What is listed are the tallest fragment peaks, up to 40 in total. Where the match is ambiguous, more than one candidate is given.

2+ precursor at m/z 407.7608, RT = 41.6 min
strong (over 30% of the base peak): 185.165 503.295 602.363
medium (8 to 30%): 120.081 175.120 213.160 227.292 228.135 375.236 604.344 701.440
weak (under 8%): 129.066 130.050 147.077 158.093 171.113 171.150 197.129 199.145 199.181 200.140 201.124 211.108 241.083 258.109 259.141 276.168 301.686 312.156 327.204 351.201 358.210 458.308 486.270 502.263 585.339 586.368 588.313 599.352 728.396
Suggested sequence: IVVQVTR
Match probability: 99%
Other possibilities: nothing close
Formula: C36H67N11O10; Matched intensity: 78%; Measured neutral mass: 813.507 Da; Order not fixed by the main ion series: none
Fragment matches: 158.093 y1-NH3; 171.150 int(VV-CO); 175.120 y1; 185.165 a2; 199.145 int(VV); 200.140 int(VQ-CO); 201.124 int(VT); 213.160 b2; 228.135 int(VQ); 259.141 y2-NH3; 276.168 y2; 301.686 y5++; 327.204 int(VVQ); 358.210 y3-NH3; 375.236 y3; 486.270 y4-NH3; 503.295 y4; 585.339 y5-NH3; 602.363 y5; 701.440 y6

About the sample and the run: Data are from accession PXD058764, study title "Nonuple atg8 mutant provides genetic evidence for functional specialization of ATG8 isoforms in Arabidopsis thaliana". Sampled organism(s): Arabidopsis thaliana. Conditions of this sample: strain: Col-0; material: seedlings, 7-day-old; extract: streptavidin pull-down of biotinylated proteins, on-bead trypsin digest. Proteolytic enzyme: trypsin. Fragment spectra were generated by HCD and measured on Orbitrap Exploris 480.